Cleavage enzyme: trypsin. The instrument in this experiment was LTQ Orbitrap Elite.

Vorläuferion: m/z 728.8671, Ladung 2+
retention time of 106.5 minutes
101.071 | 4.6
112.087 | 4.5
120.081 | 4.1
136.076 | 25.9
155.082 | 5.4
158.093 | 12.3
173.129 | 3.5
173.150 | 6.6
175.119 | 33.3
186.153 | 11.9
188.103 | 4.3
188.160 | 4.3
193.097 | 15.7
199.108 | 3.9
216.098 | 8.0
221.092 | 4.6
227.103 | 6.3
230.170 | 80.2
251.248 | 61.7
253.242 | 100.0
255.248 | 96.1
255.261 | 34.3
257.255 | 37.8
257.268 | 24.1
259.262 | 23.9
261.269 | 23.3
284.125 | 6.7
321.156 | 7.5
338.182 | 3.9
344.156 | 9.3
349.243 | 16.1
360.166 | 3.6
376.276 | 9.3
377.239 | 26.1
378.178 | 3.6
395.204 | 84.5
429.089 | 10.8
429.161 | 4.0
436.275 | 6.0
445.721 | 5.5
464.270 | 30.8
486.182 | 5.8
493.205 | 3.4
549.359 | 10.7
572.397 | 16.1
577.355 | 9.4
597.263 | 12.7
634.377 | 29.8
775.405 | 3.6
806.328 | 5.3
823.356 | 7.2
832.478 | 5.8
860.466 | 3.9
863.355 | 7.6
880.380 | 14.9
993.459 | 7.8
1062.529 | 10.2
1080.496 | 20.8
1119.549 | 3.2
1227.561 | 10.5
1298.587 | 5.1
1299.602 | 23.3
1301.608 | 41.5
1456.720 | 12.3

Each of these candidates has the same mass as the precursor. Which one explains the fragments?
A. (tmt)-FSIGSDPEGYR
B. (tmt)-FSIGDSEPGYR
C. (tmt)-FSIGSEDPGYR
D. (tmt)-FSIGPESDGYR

D = (tmt)-FSIGPESDGYR. b and y ions with a match: 13 for A, 13 for B, 13 for C and 15 for D.

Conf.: secure
Fragment annotation: R-NH3 immonium 112.087, F immonium 120.081, Y immonium 136.076, y1-NH3 158.093, y1 175.119, tag ion 230.170, internal GPE 284.125, y2-NH3 321.156, y2 338.182, a1 349.243, b1 377.239, y3-NH3 378.178, y3 395.204, internal PESD 429.161, a2 436.275, b2 464.270, internal PESDG 486.182, y4-NH3 493.205, a3 549.359, b3 577.355, y5 597.263, b4 634.377, y7-NH3 806.328, y7 823.356, a6 832.478, b6 860.466, y8-NH3 863.355, y8 880.380, y9 993.459, b8 1062.529, y10 1080.496, b9 1119.549, precursor 1456.720